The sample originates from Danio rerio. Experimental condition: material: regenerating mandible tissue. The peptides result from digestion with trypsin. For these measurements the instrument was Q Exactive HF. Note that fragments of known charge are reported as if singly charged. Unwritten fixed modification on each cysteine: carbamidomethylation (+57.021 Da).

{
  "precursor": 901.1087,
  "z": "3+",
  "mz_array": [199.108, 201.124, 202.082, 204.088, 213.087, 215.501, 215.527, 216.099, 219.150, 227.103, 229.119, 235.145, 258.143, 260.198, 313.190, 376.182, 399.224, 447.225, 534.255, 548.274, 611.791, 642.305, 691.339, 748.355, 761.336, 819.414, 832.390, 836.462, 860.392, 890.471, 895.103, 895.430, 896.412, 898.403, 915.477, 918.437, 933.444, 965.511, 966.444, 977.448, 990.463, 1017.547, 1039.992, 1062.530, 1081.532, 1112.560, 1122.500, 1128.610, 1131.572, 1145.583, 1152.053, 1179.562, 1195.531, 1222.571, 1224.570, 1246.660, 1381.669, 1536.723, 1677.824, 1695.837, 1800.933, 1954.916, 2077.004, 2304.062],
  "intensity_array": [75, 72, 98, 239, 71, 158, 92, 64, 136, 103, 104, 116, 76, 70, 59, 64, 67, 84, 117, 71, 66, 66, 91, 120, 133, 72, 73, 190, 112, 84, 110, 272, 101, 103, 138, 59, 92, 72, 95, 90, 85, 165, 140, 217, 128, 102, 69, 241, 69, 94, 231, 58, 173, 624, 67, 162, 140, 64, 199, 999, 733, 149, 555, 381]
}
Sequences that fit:
#1 GLLDPEPDQSLSNLPQVHCYGFSK, high
Molecular formula: C119H181N31O39S
Mass error: +7.0 ppm
Explained intensity: 27%
Cleavages seen: 7 of 23
Protein match: tRNA (guanine(37)-N(1))-methyltransferase (trmt5, B8A5G9)
Taxon: Danio rerio
Precursor neutral mass: 2700.304 Da
Residues whose order the peaks leave open: G1-D4, P5-E6, D8-L11, S12-L14, P15-V17, C19-K24
What each peak is: y6 = 761.336; y7 = 898.403; y10 = 1222.571; y10++ = 611.791; y13 = 1536.723; y17++ = 990.463; y18 = 2077.004; y20++ = 1152.053; b4 = 399.224; b21-NH3 = 2304.062; prec-H2O+++ = 895.103; prec-NH3+++ = 895.430